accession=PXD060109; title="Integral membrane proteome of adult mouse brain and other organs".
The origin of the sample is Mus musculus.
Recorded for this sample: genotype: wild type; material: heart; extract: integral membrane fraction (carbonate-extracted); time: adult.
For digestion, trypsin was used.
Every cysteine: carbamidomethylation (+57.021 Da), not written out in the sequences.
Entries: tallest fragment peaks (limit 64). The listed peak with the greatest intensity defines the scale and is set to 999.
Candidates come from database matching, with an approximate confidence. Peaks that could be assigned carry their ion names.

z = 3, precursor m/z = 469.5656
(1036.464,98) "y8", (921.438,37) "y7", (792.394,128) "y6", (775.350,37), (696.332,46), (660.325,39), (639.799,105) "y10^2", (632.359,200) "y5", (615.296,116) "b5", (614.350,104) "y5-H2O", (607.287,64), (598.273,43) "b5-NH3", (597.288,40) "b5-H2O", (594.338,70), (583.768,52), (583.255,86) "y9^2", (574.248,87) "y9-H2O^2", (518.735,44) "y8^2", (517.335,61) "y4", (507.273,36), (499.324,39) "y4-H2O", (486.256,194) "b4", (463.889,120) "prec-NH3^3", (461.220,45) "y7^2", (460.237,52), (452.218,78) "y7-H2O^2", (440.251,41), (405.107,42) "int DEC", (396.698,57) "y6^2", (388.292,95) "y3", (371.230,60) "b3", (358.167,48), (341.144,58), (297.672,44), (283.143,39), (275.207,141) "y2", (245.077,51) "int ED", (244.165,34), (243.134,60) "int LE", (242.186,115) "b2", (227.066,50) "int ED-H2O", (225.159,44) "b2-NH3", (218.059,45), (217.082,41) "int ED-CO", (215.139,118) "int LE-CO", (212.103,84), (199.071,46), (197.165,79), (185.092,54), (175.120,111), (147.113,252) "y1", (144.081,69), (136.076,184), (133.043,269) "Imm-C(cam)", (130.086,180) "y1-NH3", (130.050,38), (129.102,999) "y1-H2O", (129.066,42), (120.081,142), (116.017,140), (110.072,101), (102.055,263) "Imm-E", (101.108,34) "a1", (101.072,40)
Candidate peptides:
* KLEDECS(+27.99)ELKK	0.90
Modified residues: formylation on S7 | Calculated monoisotopic mass: 1405.6759 Da | Share of listed intensity explained: 71% | Backbone bonds with an ion: 10 of 10 | Order not shown by the fragments: none